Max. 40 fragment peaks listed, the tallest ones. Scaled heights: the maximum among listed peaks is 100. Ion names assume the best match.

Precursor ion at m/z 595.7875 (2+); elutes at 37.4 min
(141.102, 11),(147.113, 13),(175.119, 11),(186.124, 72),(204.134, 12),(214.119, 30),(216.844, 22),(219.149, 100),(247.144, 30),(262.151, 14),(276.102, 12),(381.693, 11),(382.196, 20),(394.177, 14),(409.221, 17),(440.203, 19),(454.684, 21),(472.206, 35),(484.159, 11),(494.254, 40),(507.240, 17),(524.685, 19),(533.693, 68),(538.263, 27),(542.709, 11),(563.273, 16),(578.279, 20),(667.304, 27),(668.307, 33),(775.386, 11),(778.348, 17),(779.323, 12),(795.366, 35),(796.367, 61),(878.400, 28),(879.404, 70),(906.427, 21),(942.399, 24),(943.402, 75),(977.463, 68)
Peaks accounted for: 147.113 -> y1 +K; 775.386 -> y6; 906.427 -> y7 +M; 977.463 -> y8 +A; 214.119 -> b2 +NV; 186.124 -> a2
Proposed peptide: NVAMQEELEK
ID confidence: 0.90
Molecular formula: C49H83N13O19S; Monoisotopic mass: 1189.5649 Da; Bond coverage: 4 of 9; Observed mass: 1189.560 Da

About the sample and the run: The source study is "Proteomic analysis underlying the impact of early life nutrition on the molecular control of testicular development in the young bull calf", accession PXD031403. Sampled organism(s): Bos taurus. Sample conditions: material: testes parenchyma. Protease for the digest: trypsin. Instrument used: Q Exactive. Fragmentation used: HCD.